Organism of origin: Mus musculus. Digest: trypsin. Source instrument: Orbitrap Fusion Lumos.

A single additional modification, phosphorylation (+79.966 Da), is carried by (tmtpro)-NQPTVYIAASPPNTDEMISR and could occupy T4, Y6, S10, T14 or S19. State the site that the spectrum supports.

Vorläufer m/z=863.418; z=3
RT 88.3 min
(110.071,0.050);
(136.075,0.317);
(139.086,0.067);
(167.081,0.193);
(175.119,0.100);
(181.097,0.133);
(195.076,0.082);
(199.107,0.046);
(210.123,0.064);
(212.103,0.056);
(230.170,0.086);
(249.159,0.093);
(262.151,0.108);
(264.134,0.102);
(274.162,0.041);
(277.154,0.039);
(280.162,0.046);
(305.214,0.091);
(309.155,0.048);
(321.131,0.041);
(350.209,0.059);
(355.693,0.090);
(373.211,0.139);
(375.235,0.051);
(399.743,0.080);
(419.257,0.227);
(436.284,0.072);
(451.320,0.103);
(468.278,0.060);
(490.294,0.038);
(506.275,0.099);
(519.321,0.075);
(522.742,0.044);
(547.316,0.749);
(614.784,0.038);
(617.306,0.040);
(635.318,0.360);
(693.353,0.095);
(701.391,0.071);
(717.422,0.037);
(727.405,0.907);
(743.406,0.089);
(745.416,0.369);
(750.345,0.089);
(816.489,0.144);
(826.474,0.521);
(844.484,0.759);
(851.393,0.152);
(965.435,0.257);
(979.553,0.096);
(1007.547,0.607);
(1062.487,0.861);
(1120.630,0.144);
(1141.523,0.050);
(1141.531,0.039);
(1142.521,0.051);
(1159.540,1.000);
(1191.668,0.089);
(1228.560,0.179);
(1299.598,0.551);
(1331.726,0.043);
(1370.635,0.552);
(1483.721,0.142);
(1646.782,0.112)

The modification must be on S10, not on Y6, to fit b6 at 1007.547, b7 at 1120.630 and b8 at 1191.668. Compatible with y8 at 965.435, y9 at 1062.487 and y10 at 1159.540: S10. Not compatible: T14. A fit to b4 at 745.416, b5 at 844.484 and b6 at 1007.547 is obtained with S10 and not with T4. (tmtpro)-NQPTVYIAAS(ph)PPNTDEMISR, with S10 as the site.

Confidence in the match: near certain, 99%
Identified fragments:
1159.54 → y10
727.41 → b4-18
1062.49 → y9
844.48 → b5
547.32 → b2
1007.55 → b6
1370.64 → y13-98
1299.60 → y12-98
826.47 → b5-18
745.42 → b4
635.32 → y5
136.08 → immonium Y
965.44 → y8
419.26 → b1
1228.56 → y11-98
851.39 → y7
1120.63 → b7
816.49 → a5
1483.72 → y14-98
181.10 → internal PT-18
1646.78 → y15-98
262.15 → y2
175.12 → y1
506.28 → y4
979.55 → a6
249.16 → internal YI-28
305.21 → intact tag
1191.67 → b8
750.35 → y6
519.32 → a2
212.10 → internal PN
1142.52 → y10-17
375.24 → y3
309.16 → y5-18^2+
199.11 → internal PT
522.74 → y9-18^2+
1331.73 → b10-98
617.31 → y5-18
277.15 → internal YI
1141.53 → y10-18
614.78 → y11-98^2+
717.42 → a4